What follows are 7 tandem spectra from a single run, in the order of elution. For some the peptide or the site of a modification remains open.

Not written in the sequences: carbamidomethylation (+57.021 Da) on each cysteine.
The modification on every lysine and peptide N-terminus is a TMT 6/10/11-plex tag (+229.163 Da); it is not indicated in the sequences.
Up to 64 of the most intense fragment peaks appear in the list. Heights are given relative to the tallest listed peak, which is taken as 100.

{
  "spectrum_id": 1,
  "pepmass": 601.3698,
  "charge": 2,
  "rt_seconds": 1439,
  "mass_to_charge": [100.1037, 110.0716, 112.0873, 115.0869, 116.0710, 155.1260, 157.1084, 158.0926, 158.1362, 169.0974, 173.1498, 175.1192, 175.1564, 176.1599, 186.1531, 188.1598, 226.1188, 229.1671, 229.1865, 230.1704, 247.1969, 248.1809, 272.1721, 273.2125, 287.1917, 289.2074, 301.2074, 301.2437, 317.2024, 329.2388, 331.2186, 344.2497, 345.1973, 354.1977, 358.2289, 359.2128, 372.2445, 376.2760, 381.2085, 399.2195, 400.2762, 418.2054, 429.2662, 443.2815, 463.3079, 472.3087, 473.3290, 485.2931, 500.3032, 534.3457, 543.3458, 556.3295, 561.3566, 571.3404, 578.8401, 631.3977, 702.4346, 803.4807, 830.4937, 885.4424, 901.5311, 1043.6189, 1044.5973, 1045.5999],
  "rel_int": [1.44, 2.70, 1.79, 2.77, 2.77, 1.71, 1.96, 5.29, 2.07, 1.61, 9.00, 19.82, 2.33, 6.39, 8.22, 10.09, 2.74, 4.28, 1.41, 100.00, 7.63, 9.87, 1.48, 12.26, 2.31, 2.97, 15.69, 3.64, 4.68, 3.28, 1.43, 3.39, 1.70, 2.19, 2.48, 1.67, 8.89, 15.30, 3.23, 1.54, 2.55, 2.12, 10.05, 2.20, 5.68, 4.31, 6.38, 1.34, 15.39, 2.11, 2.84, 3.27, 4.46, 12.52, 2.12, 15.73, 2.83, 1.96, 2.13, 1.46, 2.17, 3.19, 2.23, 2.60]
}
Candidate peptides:
1) AAGAAPASK [firm]
Backbone bonds with an ion: 8 of 8; From protein: Uncharacterized protein (EMIHUDRAFT_359472, R1D6M5)
Fragment matches: 230.17 [cleaved tag] | 273.21 [a1] | 301.21 [b1] | 344.25 [a2] | 372.24 [b2] | 376.28 [y1] | 429.27 [b3] | 463.31 [y2] | 472.31 [a4] | 500.30 [b4] | 534.35 [y3] | 543.35 [a5] | 571.34 [b5] | 631.40 [y4] | 702.43 [y5] | 830.49 [y7] | 901.53 [y8]

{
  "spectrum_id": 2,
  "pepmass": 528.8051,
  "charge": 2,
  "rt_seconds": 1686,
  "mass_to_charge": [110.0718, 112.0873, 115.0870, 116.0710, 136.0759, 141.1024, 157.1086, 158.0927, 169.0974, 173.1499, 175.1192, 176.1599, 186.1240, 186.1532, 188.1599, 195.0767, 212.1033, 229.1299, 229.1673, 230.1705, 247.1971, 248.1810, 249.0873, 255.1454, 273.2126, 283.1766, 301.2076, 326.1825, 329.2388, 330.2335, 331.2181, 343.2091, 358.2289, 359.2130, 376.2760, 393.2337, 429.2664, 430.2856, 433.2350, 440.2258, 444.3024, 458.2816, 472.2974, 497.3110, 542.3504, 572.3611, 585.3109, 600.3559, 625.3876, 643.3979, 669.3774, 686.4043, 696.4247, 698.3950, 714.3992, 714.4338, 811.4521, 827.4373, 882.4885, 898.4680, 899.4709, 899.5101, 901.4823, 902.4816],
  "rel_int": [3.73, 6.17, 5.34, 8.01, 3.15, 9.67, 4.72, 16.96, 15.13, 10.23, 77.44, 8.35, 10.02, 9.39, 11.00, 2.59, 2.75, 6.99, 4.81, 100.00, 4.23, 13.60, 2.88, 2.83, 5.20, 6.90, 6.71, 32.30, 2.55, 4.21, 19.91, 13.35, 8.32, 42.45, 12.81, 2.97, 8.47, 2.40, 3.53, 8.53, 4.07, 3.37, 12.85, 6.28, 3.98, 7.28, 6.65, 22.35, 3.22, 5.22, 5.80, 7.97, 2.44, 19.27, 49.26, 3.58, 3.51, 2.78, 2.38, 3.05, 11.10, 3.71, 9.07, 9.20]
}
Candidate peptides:
1) ELGANPAR [fair]
Fragment matches: 112.09 [Imm-R-17] | 141.10 [int PA-28] | 157.11 [y1-18] | 158.09 [y1-17] | 169.10 [int PA] | 175.12 [y1] | 212.10 [int NP] | 229.13 [y4^2] | 230.17 [cleaved tag] | 326.18 [y3-17] | 331.22 [a1] | 343.21 [y3] | 359.21 [b1] | 440.23 [y4-17] | 444.30 [a2] | 472.30 [b2] | 572.36 [a4] | 585.31 [y6] | 600.36 [b4] | 686.40 [a5] | 698.40 [y7] | 714.40 [b5] | 811.45 [b6] | 882.49 [b7]

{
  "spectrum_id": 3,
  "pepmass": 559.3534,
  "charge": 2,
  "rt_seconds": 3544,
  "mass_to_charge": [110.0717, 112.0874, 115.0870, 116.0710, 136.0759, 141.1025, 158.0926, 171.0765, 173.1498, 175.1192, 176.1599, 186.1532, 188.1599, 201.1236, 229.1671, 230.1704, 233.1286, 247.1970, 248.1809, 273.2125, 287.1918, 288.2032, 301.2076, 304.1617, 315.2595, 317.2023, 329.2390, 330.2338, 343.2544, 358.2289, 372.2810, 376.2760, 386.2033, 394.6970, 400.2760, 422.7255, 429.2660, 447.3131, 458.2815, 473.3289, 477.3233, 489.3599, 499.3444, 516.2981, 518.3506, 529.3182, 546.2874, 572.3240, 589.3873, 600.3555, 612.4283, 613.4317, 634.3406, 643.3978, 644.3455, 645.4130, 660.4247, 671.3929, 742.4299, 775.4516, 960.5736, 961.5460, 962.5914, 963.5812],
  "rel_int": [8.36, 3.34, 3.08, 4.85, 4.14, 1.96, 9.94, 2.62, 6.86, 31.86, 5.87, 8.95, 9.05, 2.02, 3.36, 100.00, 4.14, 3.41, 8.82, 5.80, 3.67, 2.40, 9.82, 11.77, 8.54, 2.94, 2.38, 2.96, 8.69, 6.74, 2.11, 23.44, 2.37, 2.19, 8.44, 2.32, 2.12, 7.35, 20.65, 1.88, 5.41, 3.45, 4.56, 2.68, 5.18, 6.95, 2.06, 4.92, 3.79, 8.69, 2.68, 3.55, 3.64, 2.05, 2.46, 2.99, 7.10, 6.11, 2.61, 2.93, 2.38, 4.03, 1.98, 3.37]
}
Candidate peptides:
1) LDAAAAK [good]
Backbone bonds with an ion: 6 of 6
Fragment matches: 230.17 [cleaved tag] | 315.26 [a1] | 343.25 [b1] | 376.28 [y1] | 447.31 [y2] | 458.28 [b2] | 518.35 [y3] | 529.32 [b3] | 589.39 [y4] | 600.36 [b4] | 643.40 [y5-17] | 660.42 [y5] | 671.39 [b5] | 742.43 [b6] | 775.45 [y6]

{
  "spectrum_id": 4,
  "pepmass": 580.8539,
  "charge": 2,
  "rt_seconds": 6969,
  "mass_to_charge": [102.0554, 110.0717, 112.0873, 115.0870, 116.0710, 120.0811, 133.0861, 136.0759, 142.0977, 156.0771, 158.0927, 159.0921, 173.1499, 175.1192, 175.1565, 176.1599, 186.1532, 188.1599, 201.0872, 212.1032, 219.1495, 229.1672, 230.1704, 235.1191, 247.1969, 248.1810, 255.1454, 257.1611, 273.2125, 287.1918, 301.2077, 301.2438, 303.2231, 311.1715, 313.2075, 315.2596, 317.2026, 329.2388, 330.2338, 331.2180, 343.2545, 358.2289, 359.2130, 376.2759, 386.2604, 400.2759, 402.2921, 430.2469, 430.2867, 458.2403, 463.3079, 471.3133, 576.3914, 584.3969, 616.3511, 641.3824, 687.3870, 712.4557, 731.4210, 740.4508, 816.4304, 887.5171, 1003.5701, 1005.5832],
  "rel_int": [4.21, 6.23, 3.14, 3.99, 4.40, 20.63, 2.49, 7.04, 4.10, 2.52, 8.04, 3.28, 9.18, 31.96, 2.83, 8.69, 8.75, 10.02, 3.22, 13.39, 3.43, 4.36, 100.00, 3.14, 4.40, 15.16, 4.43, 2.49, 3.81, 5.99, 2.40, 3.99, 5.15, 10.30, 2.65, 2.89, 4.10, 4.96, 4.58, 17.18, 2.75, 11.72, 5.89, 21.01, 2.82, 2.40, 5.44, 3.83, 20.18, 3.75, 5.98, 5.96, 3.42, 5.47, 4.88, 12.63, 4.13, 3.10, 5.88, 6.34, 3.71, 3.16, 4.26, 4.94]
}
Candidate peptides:
1) TVPNVFVR [good]
Backbone bonds with an ion: 6 of 7
Fragment matches: 112.09 [Imm-R-17] | 120.08 [Imm-F] | 158.09 [y1-17] | 175.12 [y1] | 230.17 [cleaved tag] | 257.16 [y2-17] | 303.22 [a1] | 311.17 [int VPN] | 331.22 [b1] | 402.29 [a2] | 430.29 [b2] | 458.24 [int PNVF] | 641.38 [b4] | 712.46 [a5] | 731.42 [y6] | 740.45 [b5] | 887.52 [b6]

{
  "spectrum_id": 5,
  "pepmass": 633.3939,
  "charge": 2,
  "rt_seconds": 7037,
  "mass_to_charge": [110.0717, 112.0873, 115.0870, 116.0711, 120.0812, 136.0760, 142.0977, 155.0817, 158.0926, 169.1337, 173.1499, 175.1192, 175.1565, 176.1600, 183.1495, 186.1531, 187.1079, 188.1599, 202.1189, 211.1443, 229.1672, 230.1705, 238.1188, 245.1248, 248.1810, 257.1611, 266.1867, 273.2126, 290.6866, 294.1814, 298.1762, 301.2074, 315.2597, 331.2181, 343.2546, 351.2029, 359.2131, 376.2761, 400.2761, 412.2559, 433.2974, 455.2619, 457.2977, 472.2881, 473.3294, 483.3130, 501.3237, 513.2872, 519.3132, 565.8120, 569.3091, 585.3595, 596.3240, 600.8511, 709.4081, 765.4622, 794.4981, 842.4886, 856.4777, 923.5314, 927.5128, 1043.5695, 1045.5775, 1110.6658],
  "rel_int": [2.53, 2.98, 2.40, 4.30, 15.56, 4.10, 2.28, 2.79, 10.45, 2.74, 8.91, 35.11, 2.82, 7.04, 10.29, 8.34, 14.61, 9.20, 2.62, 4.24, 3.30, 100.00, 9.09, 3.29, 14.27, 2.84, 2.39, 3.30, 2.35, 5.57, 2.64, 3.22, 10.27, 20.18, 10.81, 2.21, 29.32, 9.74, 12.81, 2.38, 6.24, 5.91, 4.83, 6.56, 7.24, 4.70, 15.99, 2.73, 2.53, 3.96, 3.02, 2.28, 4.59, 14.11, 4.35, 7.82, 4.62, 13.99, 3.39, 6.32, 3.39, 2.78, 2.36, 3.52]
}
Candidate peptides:
1) LGTPPVPISR [fair]
Fragment matches: 112.09 [Imm-R-17] | 158.09 [y1-17] | 175.12 [y1] | 230.17 [cleaved tag] | 245.12 [y2-17] | 294.18 [int PPV] | 298.18 [int PIS] | 315.26 [a1] | 343.25 [b1] | 400.28 [b2] | 455.26 [y4-17] | 472.29 [y4] | 473.33 [a3] | 483.31 [b3-18] | 501.32 [b3] | 765.46 [y7] | 794.50 [b6] | 923.53 [y9]

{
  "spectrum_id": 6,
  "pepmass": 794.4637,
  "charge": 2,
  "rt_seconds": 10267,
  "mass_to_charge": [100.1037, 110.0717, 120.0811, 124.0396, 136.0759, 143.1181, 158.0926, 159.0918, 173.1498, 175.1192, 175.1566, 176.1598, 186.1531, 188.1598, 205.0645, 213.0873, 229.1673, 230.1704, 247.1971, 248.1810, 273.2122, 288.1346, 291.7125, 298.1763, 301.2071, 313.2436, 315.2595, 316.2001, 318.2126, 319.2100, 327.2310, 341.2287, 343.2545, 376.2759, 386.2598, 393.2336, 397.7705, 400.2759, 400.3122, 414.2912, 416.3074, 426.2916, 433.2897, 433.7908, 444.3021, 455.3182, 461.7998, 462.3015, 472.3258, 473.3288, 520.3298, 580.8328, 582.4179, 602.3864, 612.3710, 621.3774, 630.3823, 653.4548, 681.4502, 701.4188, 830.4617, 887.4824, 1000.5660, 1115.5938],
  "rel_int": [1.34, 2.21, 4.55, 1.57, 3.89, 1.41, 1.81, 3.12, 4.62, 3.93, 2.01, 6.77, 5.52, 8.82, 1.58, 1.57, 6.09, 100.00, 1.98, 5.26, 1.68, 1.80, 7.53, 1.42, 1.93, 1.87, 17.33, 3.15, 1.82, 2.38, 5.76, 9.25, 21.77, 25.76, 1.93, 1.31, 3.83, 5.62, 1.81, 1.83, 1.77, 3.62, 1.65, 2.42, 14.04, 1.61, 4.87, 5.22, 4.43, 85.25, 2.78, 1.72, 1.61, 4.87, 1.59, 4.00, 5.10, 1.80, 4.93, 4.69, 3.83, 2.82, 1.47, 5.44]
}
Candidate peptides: unidentified

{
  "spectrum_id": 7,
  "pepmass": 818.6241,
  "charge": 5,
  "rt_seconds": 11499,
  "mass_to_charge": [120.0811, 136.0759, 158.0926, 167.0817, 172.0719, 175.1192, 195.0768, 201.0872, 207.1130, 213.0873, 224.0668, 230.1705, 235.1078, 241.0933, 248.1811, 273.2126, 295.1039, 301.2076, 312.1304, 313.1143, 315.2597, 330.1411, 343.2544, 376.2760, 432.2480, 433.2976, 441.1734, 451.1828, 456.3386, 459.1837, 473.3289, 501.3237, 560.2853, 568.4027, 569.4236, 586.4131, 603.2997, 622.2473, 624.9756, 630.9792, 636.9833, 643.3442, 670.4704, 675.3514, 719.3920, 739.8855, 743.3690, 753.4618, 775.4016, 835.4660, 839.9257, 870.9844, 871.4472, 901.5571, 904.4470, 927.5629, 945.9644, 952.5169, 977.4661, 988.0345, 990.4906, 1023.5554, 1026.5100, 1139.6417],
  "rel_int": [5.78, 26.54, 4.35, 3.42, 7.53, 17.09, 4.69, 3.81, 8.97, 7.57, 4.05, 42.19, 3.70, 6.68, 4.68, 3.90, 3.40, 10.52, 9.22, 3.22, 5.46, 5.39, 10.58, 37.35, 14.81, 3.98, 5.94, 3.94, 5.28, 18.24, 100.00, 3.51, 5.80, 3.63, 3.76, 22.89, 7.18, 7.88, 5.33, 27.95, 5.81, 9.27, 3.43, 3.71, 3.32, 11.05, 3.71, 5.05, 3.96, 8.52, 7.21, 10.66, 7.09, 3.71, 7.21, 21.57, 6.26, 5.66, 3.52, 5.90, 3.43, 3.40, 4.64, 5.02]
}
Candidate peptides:
1) AMPNLDVM[Oxidation]RPGDAEETAAAYASSVTRPDGPTALILSR [good]
Backbone bonds with an ion: 12 of 36; From protein: Transketolase (EMIHUDRAFT_437959, R1DMT8)
Fragment matches: 136.08 [Imm-Y] | 158.09 [y1-17] | 175.12 [y1] | 230.17 [cleaved tag] | 273.21 [a1] | 301.21 [b1] | 432.25 [b2] | 643.34 [b4] | 835.47 [y16^2] | 870.98 [y17^2] | 871.45 [b6] | 927.56 [y9] | 952.52 [y18^2] | 988.03 [y19^2] | 1023.56 [y20^2] | 1139.64 [y11]

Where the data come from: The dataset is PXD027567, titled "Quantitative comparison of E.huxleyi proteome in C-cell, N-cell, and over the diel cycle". Sampled organism(s): Emiliania huxleyi. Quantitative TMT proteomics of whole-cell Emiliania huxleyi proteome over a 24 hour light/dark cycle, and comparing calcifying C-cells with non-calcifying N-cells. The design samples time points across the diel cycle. The enzyme used for digestion was trypsin. The spectra come from Q Exactive HF, and fragmentation was by HCD.